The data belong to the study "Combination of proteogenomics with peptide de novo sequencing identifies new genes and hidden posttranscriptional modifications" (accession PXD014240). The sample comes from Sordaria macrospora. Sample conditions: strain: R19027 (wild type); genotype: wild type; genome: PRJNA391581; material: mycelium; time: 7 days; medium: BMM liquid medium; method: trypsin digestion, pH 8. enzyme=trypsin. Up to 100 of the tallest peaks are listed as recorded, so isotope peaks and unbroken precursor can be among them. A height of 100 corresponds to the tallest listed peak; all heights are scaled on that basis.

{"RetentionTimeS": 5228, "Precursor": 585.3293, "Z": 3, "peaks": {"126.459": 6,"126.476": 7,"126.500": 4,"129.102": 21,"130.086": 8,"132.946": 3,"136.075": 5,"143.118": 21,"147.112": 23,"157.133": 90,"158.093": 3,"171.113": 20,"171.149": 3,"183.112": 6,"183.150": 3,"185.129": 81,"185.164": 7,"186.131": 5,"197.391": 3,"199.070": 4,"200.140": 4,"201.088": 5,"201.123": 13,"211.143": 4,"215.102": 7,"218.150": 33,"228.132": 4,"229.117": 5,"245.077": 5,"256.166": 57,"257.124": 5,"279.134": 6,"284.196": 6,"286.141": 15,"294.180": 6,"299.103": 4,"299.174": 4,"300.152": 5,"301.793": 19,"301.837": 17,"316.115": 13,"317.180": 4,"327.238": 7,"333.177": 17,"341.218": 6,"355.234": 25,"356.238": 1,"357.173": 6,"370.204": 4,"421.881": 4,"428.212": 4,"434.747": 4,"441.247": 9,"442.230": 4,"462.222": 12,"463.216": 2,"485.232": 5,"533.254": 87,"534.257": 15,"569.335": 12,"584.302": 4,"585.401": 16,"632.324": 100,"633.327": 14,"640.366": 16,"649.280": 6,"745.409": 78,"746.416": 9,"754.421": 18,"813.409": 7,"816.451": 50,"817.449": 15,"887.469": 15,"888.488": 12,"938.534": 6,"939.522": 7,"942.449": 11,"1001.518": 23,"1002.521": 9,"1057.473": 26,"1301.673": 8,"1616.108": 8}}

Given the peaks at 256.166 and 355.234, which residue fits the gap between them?
Delta = 99.068; match: valine (V) (residue mass 99.068).

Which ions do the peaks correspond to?
147.112: y1
218.150: y2
333.177: y3
462.222: y4
533.254: y5
632.324: y6
745.409: y7
816.451: y8
1001.518: y10
185.129: b2
256.166: b3
355.234: b4
569.335: b6
640.366: b7
938.534: b10
129.102: y1-H2O
130.086: y1-NH3
200.140: y2-H2O
201.123: y2-NH3
157.133: a2
327.238: a4
143.118: int(AV-CO)
171.113: int(AV)
201.088: int(AE)
215.102: int(VD)
228.132: int(LN)
245.077: int(ED)
257.124: int(NAA)
284.196: int(LAV)
286.141: int(VDA)
299.174: int(ALN)
316.115: int(AED)
186.131: b2 13C
356.238: b4 13C
534.257: y5 13C
633.327: y6 13C
746.416: y7 13C
817.449: y8 13C
1002.521: y10 13C

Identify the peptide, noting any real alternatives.
ALAVVDALNAALVAEDAK (99%)

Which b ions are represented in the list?
b2, b3, b4, b6, b7 and b10.

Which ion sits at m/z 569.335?
m/z 569.335 = b6; the first 6 residues (ALAVVD), charge 1+.

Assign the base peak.
The ion observed at m/z 632.324 is y6. It represents the last 6 residues (VAEDAK), charge 1+.